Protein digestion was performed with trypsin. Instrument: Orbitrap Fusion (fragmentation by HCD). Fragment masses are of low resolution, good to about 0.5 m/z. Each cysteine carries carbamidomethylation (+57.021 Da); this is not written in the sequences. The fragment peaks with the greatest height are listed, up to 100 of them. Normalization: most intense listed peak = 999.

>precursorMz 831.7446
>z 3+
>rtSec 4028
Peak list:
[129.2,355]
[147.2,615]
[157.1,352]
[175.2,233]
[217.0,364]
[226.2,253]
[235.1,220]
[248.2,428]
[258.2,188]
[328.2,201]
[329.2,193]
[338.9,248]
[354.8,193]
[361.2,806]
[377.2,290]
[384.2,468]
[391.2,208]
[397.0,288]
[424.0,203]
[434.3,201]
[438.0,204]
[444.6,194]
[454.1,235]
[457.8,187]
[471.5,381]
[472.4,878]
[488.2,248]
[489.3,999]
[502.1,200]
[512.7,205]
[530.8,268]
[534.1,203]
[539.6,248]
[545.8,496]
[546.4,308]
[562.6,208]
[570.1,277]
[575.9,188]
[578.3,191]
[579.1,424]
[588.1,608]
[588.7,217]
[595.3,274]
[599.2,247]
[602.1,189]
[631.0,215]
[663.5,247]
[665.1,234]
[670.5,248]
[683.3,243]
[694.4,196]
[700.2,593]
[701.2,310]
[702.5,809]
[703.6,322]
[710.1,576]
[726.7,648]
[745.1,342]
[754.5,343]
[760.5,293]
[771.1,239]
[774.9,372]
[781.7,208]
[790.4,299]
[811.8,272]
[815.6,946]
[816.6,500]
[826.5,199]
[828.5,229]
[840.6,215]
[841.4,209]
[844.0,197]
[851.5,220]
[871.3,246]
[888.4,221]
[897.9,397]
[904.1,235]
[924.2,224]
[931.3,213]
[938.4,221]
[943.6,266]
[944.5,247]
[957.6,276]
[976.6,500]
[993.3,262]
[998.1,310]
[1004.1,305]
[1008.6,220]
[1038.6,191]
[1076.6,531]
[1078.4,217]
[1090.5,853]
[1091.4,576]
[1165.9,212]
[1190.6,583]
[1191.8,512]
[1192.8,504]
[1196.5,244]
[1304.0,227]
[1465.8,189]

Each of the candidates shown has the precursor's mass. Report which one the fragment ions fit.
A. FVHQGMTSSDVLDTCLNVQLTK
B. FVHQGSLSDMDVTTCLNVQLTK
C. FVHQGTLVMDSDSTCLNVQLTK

Candidate A, FVHQGMTSSDVLDTCLNVQLTK. The b and y ions that match come to 19 for A, 12 for B and 13 for C.

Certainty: 99%
Assignments:
147.2	y1
248.2	y2
361.2	y3
489.3	y4
702.5	y6
815.6	y7
1076.6	y9
897.9	y16 2+
384.2	b3
888.4	b8
1090.5	b10
545.8	b10 2+
595.3	b11 2+
129.2	y1-H2O
683.3	b6-NH3
871.3	b8-NH3
488.2	b9 2+ or y8 2+
957.6	y8-H2O or b9-H2O
703.6	y6 isotope
816.6	y7 isotope
1091.4	b10 isotope